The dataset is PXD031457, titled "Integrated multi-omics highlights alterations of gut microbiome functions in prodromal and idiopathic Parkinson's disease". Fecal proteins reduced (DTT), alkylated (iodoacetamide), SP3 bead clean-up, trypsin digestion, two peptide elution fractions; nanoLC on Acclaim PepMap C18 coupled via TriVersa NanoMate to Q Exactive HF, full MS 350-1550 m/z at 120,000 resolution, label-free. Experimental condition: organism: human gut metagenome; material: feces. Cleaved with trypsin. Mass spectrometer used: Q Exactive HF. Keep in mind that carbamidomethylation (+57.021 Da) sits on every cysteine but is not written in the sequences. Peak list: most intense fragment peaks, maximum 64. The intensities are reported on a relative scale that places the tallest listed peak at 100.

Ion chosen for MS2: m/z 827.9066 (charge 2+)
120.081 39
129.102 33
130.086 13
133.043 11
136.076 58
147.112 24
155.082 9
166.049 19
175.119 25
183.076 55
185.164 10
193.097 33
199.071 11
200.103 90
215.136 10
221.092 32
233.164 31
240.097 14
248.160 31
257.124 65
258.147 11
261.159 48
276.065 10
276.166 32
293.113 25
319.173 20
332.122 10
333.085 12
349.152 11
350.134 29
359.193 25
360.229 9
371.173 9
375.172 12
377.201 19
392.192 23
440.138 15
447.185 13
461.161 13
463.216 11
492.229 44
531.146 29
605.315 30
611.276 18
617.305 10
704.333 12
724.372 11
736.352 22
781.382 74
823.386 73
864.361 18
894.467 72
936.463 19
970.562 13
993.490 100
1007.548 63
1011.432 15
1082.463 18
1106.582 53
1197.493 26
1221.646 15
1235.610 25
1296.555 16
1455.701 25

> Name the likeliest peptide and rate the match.
AQGYEIGISMLDETK [high, 99%]

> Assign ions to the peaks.
147.112 is y1; 248.160 is y2; 377.201 is y3; 492.229 is y4; 605.315 is y5; 736.352 is y6; 823.386 is y7; 936.463 is y8; 993.490 is y9; 1106.582 is y10; 1235.610 is y11; 1455.701 is y13; 200.103 is b2; 257.124 is b3; 129.102 is y1-H2O; 130.086 is y1-NH3; 359.193 is y3-H2O; 183.076 is b2-NH3; 240.097 is b3-NH3; 193.097 is int GY-CO; 221.092 is int GY; 293.113 is int YE; 332.122 is int GYE-H2O; 349.152 is int QGY; 350.134 is int GYE; 463.216 is int GYEI; 136.076 is imm(Y)

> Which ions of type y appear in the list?
y1, y2, y3, y4, y5, y6, y7, y8, y9, y10, y11 and y13.

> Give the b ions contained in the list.
b2 and b3.

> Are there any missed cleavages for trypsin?
No site was missed.

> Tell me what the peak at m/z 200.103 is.
The ion observed at m/z 200.103 is b2. It represents the first 2 residues (AQ), charge 1+.